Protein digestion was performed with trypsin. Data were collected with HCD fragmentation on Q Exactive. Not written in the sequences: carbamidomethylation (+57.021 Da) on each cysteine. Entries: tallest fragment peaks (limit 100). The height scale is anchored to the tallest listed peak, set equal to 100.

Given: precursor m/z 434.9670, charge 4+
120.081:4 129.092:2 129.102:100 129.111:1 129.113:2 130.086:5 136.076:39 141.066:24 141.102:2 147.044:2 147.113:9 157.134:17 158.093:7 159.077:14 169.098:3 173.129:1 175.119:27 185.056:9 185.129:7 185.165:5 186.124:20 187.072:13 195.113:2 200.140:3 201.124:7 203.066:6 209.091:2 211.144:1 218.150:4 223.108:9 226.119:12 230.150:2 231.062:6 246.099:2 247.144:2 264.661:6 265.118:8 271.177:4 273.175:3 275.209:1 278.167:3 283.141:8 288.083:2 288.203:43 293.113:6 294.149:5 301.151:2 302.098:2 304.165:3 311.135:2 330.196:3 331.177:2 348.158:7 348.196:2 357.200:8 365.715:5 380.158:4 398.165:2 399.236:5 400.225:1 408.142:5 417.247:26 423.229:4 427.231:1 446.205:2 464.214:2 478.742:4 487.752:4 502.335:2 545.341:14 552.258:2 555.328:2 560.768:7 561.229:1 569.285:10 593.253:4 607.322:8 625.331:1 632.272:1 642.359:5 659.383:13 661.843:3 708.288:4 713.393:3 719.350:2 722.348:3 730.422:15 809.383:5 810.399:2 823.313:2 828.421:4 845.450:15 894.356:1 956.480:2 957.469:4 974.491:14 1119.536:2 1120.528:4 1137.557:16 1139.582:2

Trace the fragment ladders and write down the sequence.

In neutral form, the 4+ precursor at m/z 434.9670 has a mass of 1735.839 Da.

For the y series, read from the C-terminus and start from water plus a proton (19.018):
y1 175.119: +156.101 = R
y2 288.203: +113.084 = L/I
y3 417.247: +129.044 = E
y4 545.341: +128.094 = K
y5 659.383: +114.042 = N
y6 730.422: +71.039 = A
y7 845.450: +115.028 = D
y8 974.491: +129.041 = E
y9 1137.557: +163.066 = Y
From the end of the y ladder to the whole peptide (MH+): 599.29 = a stretch that the mass alone does not identify

Reading, N- to C-terminus: [599.29]YEDANKELR (unresolved stretches are given as masses). Leu and Ile weigh the same, so both are written L.

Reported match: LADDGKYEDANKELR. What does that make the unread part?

599.29 Da is LADDGK, whose residues add up to 599.291.
Calculated mass 1735.838 Da; observed 1735.839 Da.

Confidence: 99%
Peak identities: 288.203 y2, 136.076 imm Y, 175.119 y1, 417.247 y3, 186.124 GK internal, 157.134 a2, 1137.557 y9, 730.422 y6, 845.450 y7, 545.341 y4, 159.077 AD-CO internal, 974.491 y8, 659.383 y5, 187.072 AD internal, 569.285 y9^2, 265.118 YE-CO internal, 357.200 y6-NH3^2, 560.768 y9-NH3^2, 185.129 b2, 158.093 y1-NH3, 293.113 YE internal, 231.062 DD internal, 203.066 DD-CO internal, 264.661 y4-NH3^2, 365.715 y6^2, 408.142 YED internal, 399.236 y3-H2O, 642.359 y5-NH3, 478.742 y8-H2O^2, 271.177 y2-NH3, 423.229 y7^2, 487.752 y8^2, 1120.528 y9-NH3, 828.421 y7-NH3, 957.469 y8-NH3, 713.393 y6-NH3, 330.196 y5^2, 273.175 y4^2, 661.843 y11^2, 719.350 y12^2, 302.098 ADD internal, 301.151 DGK internal, 464.214 DGKY internal, 288.083 DDG internal, 956.480 y8-H2O, 129.113 imm R, 1119.536 y9-H2O